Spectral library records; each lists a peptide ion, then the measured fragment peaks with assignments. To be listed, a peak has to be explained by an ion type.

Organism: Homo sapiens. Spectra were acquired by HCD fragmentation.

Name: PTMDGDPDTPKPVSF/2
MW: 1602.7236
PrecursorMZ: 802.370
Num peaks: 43
120.08 4 F immonium
166.09 6 y1
169.13 14 int. PV-CO
171.11 30 a2
181.10 23 b2-H2O
197.13 23 int. PV
199.11 37 b2
205.10 3 int. TM-CO
226.16 42 int. PK
233.10 5 int. TM
247.08 4 int. MD
253.12 19 y2
284.16 7 int. PVS
304.10 3 int. MDG
312.14 13 b3-H2O
314.14 3 int. PDT
327.20 5 int. TPK
348.12 3 int. TMD
419.12 18 int. MDGD
422.28 6 int. PKPV
445.17 36 b4
449.24 53 y4
484.19 4 b5-H2O
509.31 5 int. PKPVS
539.29 22 int. PDTPK
599.22 14 b6-H2O
617.22 98 b6
674.39 32 y6
676.31 4 b13²⁺
775.43 24 y7
793.37 4 precursor-H2O²⁺
829.31 14 b8
912.34 11 b9-H2O
930.35 24 b9
969.51 5 y9-H2O
970.50 4 y9-NH3
987.52 100 y9
1155.50 15 b11
1159.56 19 y11
1274.61 21 y12
1405.64 18 y13
1506.70 5 y14
1507.70 7 y14 13C
Certainty: 99%